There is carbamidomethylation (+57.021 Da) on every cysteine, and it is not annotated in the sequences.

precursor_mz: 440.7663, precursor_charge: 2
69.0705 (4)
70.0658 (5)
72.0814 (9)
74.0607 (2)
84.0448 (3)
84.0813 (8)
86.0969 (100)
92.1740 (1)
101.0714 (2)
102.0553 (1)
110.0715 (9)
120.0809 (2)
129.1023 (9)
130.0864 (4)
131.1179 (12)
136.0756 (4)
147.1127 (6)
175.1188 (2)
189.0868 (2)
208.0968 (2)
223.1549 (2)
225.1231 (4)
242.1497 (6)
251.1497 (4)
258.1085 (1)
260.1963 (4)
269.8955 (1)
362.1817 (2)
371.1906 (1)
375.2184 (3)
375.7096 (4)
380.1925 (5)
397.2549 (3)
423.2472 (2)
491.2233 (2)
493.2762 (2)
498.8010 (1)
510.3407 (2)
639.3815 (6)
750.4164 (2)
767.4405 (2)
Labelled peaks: 86.10 = imm(L/I) | 110.07 = imm(H) | 129.10 = y1-H2O | 84.08 = imm(K-NH3) | 147.11 = y1 | 639.38 = y5 | 242.15 = b2 | 380.19 = int EIH | 251.15 = int IH | 130.09 = y1-NH3 | 225.12 = b2-NH3 | 260.20 = y2 | 375.71 = y6-NH3++ | 397.25 = y3 | 375.22 = y6-H2O++ | 84.04 = imm(E-H2O) | 510.34 = y4 | 362.18 = int EIH-H2O | 223.15 = int IH-CO | 767.44 = y6 | 101.07 = imm(Q) | 750.42 = y6-NH3 | 493.28 = int EIHI | 371.19 = b3 | 102.06 = imm(E) | 258.11 = int QE
Top hit: IQEIHIK (0.99)
Modifications: none | Calculated monoisotopic mass: 879.5178 Da | Matched intensity: 79% | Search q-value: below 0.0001 | Protein match: Phosphoheptose isomerase (gmhA, B6EJU6) | Protein's organism: Aliivibrio salmonicida | Measured neutral mass: 879.518 Da

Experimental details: The origin of the sample is Aliivibrio salmonicida LFI1238. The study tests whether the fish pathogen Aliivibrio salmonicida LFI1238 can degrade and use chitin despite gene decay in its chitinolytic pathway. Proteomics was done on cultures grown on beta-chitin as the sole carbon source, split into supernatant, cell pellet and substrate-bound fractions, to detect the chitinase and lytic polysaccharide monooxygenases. Conditions of this sample: strain: LFI1238; medium: minimal medium with 1% beta-chitin as sole carbon source; time: mid-exponential phase. Proteolytic enzyme: trypsin. Fragmentation by HCD; spectra measured on Q Exactive.